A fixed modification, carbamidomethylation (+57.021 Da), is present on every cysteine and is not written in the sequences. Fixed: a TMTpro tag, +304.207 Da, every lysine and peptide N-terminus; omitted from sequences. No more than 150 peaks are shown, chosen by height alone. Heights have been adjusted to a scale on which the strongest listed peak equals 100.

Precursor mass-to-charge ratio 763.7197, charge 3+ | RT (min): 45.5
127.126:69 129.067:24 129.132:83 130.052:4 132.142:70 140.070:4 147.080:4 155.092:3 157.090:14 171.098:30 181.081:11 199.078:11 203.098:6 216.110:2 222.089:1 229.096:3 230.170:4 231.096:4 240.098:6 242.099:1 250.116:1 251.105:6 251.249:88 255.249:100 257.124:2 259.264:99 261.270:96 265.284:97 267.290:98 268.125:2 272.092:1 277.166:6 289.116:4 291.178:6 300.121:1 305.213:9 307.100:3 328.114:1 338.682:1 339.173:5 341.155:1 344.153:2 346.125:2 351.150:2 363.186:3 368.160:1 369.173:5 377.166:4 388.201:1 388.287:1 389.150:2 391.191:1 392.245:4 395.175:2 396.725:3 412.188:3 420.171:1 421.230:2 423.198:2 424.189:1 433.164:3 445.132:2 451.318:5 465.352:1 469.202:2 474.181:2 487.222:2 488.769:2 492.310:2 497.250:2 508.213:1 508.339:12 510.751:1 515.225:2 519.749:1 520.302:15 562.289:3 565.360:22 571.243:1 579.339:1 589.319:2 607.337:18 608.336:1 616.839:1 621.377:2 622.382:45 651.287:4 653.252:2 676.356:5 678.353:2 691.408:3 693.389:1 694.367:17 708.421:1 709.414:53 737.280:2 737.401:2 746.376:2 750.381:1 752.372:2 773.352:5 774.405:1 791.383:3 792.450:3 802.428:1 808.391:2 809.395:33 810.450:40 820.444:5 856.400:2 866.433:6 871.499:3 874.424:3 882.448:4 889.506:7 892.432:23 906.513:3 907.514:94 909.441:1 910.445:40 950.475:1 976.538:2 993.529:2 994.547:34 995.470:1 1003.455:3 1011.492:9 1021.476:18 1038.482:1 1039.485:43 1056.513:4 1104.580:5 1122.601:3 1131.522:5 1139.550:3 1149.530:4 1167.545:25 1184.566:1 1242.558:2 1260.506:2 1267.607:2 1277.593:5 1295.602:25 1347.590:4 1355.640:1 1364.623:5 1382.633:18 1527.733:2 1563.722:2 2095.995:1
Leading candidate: SQSSDTEQQSPTSGGGK
Match confidence: near certain
Competing matches: n/a
Theoretical neutral mass: 2288.1377 Da
Error: -0.2 ppm
Explained intensity: 48%
Backbone bonds with an ion: 15 of 16
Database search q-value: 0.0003
From protein: Eukaryotic translation initiation factor 4B (Eif4b, G3IH96)
Protein positions: 500-516
Species: Cricetulus griseus
Precursor neutral mass: 2288.137 Da
Labelled peaks: reporter ion = 127.126, reporter ion = 129.132, reporter ion = 132.142, internal-TE = 231.096, internal-QQ = 257.124, cleaved tag = 305.213, internal-DTE-H2O = 328.114, internal-QQS = 344.153, internal-DTE = 346.125, b1 = 392.245, y6-H2O++ = 396.725, y1 = 451.318, internal-DTEQ = 474.181, y8-H2O++ = 488.769, a2 = 492.310, y2 = 508.339, b2 = 520.302, y3 = 565.360, a3 = 579.339, b3-H2O = 589.319, b3 = 607.337, b3 M+1 = 608.336, y4 = 622.382, b4-H2O = 676.356, y5-H2O = 691.408, b4 = 694.367, y5 = 709.414, b5-H2O = 791.383, y6-H2O = 792.450, b5 = 809.395, a6 = 882.448, y7-H2O = 889.506, b6-H2O = 892.432, y7 = 907.514, b6 = 910.445, y8-H2O = 976.538, y8 = 994.547, a7 = 1011.492, b7-H2O = 1021.476, b7 = 1039.485, y9-H2O = 1104.580, y9 = 1122.601, a8 = 1139.550, b8-H2O = 1149.530, b8 = 1167.545, a9 = 1267.607, b9-H2O = 1277.593, b9 = 1295.602, b10-H2O = 1364.623, b10 = 1382.633, b12-NH3 = 1563.722

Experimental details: Organism: Cricetulus griseus. Sample conditions: run type: fraction series; strain: CHO-K1 GS; material: cells; extract: tryptic peptides, high pH reversed-phase fraction; fraction: fraction 1. Cleaved with trypsin. Acquired on timsTOF Pro.